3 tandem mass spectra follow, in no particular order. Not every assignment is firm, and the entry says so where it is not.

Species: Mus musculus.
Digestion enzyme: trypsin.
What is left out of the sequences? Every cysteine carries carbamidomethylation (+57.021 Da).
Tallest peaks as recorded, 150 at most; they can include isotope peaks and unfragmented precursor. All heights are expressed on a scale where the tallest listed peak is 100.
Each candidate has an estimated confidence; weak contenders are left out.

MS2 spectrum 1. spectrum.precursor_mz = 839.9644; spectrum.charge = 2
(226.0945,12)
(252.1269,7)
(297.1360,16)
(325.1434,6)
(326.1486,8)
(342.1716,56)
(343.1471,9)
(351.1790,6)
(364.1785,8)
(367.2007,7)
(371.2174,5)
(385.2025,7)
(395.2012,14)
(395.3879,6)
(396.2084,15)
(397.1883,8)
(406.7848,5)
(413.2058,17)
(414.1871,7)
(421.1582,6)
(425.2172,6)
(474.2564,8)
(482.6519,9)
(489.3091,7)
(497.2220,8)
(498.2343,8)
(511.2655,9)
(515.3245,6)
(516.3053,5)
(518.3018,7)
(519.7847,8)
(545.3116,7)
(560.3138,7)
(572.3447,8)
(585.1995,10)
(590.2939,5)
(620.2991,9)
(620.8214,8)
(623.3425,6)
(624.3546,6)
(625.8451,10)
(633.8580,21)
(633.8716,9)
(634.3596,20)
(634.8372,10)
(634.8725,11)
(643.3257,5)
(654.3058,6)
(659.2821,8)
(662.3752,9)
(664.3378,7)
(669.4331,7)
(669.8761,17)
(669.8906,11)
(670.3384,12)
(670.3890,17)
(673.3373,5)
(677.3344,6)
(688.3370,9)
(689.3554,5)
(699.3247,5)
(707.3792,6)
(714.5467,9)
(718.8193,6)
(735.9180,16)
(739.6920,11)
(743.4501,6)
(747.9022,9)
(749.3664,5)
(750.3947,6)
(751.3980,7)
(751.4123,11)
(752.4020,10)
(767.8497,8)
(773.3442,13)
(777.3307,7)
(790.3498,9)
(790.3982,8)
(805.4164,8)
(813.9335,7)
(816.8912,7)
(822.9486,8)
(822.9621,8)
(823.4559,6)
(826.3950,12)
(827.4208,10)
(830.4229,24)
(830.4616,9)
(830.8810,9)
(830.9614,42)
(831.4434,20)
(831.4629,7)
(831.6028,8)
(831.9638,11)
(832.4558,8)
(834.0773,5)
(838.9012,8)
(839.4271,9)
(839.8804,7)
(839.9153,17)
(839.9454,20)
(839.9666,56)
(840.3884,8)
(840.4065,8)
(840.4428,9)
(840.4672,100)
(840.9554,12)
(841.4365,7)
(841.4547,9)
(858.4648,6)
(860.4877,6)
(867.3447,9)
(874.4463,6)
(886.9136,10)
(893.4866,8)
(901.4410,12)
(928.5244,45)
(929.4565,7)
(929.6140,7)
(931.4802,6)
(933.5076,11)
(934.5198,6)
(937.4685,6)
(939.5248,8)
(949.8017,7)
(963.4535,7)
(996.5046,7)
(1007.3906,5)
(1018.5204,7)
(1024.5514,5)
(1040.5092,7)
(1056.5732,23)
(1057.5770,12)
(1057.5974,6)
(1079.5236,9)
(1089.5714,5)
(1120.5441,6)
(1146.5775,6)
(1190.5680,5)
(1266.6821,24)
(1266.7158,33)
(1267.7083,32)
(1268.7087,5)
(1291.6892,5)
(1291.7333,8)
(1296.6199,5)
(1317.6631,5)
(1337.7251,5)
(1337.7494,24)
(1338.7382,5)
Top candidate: QNVAPLQANEVNILR
P(correct): 90%
PTMs: none
Share of listed intensity explained: 30%
Taxon: Mus musculus
Residues the ladder does not order: Q1-V3, P5-L6, A8-N9, E10-V11, N12-R15
Labelled peaks:
325.1434,b3-NH3
342.1716,b3
395.2012,b4-H2O
413.2058,b4
515.3245,y4
519.7847,y9-H2O 2+
623.3425,b6
633.8580,y11 2+
634.3596,y11 2+ iso1
743.4501,y6
751.4123,b7
805.4164,b8-NH3
830.9614,precursor-H2O 2+
831.4434,precursor-NH3 2+
831.4629,precursor-H2O 2+ iso1
831.9638,precursor-H2O 2+ iso2
839.9666,precursor 2+
928.5244,y8
1056.5732,y9
1057.5770,y9 iso1
1146.5775,b11-H2O
1266.7158,y11
1267.7083,y11 iso1
1268.7087,y11 iso2
1337.7494,y12

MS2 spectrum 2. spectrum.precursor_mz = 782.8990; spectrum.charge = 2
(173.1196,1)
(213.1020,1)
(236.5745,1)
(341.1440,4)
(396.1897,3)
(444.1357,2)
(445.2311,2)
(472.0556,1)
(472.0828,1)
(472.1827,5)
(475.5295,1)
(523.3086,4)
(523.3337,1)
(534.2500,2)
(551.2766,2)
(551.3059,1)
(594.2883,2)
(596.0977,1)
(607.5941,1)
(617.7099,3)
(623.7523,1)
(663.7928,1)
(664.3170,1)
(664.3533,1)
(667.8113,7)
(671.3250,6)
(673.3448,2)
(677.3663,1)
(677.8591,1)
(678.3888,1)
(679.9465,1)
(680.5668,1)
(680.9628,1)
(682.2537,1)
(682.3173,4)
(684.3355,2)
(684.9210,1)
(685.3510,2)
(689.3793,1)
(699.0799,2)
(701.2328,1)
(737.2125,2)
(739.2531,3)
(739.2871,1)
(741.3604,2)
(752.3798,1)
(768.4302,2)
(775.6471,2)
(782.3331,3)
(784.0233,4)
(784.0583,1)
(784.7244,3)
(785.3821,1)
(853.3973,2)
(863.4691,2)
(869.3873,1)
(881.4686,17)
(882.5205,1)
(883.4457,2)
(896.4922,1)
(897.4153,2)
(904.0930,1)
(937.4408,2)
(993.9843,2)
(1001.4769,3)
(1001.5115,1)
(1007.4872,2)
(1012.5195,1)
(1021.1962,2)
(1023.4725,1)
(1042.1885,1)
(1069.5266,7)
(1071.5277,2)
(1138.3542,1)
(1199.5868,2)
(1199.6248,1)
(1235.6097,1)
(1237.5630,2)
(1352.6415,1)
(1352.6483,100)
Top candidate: IVPGEGMPLPENPSK
P(correct): 90%
PTMs: none
Share of listed intensity explained: 62%
Taxon: Mus musculus
Residues the ladder does not order: I1-V2, P3-E5, P8-L9, P10-E11, N12-K15
Labelled peaks:
341.1440,int(PEN)
445.2311,y4
472.1827,int(PGEGM)
551.2766,int(PLPEN)
667.8113,y13-H2O 2+
671.3250,y6
684.3355,b7
863.4691,y8-H2O
881.4686,y8
1012.5195,y9
1069.5266,y10
1237.5630,y12-H2O
1352.6483,y13

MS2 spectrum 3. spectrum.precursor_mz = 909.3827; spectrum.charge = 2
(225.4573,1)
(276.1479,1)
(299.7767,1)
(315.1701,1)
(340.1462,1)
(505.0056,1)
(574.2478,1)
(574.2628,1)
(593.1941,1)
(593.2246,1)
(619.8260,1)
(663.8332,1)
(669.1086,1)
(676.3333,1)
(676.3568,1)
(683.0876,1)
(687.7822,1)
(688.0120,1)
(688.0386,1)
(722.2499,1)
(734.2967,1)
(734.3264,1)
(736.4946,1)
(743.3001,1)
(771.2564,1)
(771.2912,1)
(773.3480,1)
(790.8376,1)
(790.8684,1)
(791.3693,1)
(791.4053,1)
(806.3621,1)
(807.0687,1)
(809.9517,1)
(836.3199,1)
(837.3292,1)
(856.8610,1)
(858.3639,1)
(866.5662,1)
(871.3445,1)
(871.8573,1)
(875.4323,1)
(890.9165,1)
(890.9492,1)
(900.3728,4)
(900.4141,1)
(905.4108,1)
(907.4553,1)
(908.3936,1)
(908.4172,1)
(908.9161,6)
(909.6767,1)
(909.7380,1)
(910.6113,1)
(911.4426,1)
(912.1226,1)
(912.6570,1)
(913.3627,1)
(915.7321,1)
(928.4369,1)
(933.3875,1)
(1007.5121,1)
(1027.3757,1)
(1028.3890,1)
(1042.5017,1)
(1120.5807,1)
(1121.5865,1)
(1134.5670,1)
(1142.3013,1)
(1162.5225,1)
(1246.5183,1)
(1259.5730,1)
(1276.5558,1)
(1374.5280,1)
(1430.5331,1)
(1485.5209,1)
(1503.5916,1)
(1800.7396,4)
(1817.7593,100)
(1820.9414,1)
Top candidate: SNLEESDDHDGTEIEK
P(correct): 60%
Labelled peaks:
315.1701,b3
676.3568,y6
687.7822,y12 2+
743.3001,y13-H2O 2+
791.3693,y7
836.3199,b15 2+
856.8610,y15-H2O 2+
900.3728,precursor-H2O 2+
928.4369,y8
1503.5916,y13
1817.7593,precursor